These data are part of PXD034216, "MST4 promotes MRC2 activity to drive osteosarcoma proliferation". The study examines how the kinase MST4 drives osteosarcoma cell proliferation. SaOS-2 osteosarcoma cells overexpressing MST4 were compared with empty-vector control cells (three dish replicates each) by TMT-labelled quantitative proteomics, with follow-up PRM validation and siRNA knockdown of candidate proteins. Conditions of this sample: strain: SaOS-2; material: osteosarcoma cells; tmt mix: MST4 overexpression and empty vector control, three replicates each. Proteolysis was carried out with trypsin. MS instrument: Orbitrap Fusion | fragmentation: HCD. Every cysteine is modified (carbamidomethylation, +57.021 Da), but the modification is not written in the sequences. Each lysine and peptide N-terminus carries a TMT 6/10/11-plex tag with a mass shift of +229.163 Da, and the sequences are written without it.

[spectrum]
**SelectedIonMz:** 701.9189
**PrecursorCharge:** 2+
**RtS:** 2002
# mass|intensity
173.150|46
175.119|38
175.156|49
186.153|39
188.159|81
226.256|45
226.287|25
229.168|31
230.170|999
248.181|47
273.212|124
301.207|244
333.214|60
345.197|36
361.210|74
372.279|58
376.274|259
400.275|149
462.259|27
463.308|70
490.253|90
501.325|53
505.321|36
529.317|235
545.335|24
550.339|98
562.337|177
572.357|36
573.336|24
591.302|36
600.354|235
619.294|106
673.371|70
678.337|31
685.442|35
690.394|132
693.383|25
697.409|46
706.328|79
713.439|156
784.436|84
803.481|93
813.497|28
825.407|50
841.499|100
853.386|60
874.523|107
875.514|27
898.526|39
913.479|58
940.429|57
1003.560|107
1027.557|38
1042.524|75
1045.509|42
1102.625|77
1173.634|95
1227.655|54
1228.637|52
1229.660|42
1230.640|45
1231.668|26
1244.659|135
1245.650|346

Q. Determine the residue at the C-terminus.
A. Lysine, K.

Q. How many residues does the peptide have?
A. It has 9 residues.

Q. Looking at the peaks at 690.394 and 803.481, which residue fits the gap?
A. Peak-to-peak difference 113.087; matches leucine or isoleucine (L/I), residue mass 113.084.

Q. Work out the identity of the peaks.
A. whole tag = 230.170 | a1+ = 273.212 | b1+ = 301.207 | a2+ = 372.279 | y1+ = 376.274 | b2+ = 400.275 | a3+ = 501.325 | y2+ = 505.321 | b3+ = 529.317 | y3+ = 562.337 | a4+ = 572.357 | b4+ = 600.354 | y4-NH3+ = 673.371 | a5+ = 685.442 | y4+ = 690.394 | b5+ = 713.439 | y5+ = 803.481 | a6+ = 813.497 | b6+ = 841.499 | y6+ = 874.523 | b7+ = 898.526 | y7+ = 1003.560 | b8+ = 1027.557 | y8+ = 1102.625

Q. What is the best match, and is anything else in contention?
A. AVEALQGEK
ID confidence: 99%

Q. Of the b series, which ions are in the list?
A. b1, b2, b3, b4, b5, b6, b7 and b8.

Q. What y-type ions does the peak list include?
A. y1, y2, y3, y4, y5, y6, y7 and y8.